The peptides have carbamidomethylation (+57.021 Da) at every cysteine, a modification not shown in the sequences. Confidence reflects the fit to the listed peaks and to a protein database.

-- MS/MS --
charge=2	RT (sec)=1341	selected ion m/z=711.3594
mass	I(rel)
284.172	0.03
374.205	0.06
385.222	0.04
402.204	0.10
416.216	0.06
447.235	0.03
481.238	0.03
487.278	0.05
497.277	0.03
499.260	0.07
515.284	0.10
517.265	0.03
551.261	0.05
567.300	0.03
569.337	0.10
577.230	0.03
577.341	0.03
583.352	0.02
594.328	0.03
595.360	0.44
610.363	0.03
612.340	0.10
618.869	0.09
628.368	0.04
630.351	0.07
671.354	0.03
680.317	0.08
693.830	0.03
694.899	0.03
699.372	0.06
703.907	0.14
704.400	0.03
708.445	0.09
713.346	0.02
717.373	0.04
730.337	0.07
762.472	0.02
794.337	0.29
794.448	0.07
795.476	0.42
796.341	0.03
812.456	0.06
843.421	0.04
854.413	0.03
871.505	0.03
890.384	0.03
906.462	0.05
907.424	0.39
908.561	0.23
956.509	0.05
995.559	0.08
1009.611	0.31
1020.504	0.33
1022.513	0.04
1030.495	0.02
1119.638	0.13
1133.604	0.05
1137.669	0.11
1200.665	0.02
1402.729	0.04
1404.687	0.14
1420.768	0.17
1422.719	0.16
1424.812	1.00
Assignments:
- y_7, 794.34
- y_8, 907.42
- y_9, 1020.50
- y_10²⁺, 567.30
- b_4, 402.20
- b_5, 515.28
- b_6, 628.37
- y_4-CH4SO, 416.22
- y_7-CH4SO, 730.34
- y_8-CH4SO, 843.42
- y_9-CH4SO, 956.51
- b_5-H2O, 497.28
- b_6-H2O, 610.36
- a_4, 374.21
Candidates:
* SSNILLNEAM(ox)DAK	0.90
Precursor error: +12.3 ppm
Intensity explained: 24%
Backbone bonds with an ion: 4 of 12
Residues the ladder does not order: S1-N3, N7-K13

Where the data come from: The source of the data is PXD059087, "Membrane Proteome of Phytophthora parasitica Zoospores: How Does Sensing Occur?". Organism(s): Phytophthora nicotianae. Experimental condition: material: zoospore flagella membrane fraction; time: zoospore stage; medium: V8 liquid medium, then 2% water agar for 7 days, zoospores released in water; extract: membrane-enriched (Mem-PER), SDS-PAGE gel band in-gel tryptic digest. Proteins were digested with trypsin. What were the spectra measured on? timsTOF Pro.